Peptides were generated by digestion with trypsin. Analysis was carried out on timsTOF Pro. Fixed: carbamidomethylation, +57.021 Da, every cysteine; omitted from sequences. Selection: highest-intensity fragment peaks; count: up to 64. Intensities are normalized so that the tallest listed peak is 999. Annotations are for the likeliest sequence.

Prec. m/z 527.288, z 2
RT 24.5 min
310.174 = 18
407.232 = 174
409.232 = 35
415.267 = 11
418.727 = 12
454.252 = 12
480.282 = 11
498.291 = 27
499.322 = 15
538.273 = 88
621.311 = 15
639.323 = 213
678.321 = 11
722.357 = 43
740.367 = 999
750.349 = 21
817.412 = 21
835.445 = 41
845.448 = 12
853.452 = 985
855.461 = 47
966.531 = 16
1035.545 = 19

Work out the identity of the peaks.
mz,ion
310.174,y2
407.232,y3
498.291,b5-H2O
538.273,y4
621.311,y5-H2O
639.323,y5
722.357,y6-H2O
740.367,y6
835.445,y7-H2O
853.452,y7
966.531,y8

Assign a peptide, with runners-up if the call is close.
SLITTMPYK (firm, 99%)

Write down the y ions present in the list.
y2, y3, y4, y5, y6, y7 and y8.